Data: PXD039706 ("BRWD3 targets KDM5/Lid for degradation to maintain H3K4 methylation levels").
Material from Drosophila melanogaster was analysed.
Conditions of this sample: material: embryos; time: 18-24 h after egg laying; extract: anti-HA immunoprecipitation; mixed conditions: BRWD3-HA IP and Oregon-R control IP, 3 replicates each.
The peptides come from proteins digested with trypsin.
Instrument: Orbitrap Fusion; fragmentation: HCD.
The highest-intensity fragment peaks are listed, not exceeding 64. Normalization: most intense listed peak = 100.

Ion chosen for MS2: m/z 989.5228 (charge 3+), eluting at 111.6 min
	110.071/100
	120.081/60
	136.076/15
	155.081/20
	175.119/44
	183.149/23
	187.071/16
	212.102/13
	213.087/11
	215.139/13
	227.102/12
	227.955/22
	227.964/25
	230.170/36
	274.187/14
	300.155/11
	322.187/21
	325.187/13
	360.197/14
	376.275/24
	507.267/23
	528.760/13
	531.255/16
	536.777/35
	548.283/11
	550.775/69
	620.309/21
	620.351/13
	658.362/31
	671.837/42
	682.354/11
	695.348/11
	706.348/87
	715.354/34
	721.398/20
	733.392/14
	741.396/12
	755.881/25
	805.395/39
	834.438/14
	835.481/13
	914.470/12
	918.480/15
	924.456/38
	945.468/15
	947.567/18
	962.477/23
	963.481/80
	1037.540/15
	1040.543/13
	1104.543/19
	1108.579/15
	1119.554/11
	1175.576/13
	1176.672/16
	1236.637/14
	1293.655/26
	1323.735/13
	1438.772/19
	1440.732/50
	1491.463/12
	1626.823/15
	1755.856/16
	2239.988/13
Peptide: [+229.1629]-ELDAM[+15.9949]LGEASGPINFTQLLTLFANR - 0.99
Modifications: a TMT 6/10/11-plex tag on the N-terminus and oxidation on M5
Theoretical neutral mass: 2965.5422 Da
Error: +1.5 ppm
Explained intensity: 28%
Bond coverage: 13 of 24
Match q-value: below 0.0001
Stretches of unproven order: E1-A4, G7-E8, S10-N14, T16-Q17, A23-N24
Peak annotations:
| m/z | ion |
|---|---|
| 120.081 | immonium F |
| 175.119 | y1 |
| 805.395 | b5 |
| 230.170 | cleaved tag |
| 658.362 | b4 |
| 507.267 | y4 |
| 721.398 | y6 |
| 1104.543 | b8 |
| 947.567 | y8 |
| 1176.672 | y10 |
| 918.480 | b6 |
| 360.197 | y3 |
| 1175.576 | b9 |
| 1040.543 | b8-CH4SO |
| 1323.735 | y11 |
| 325.187 | PIN internal |
| 620.351 | y5 |
| 741.396 | b5-CH4SO |
| 300.155 | LDA internal |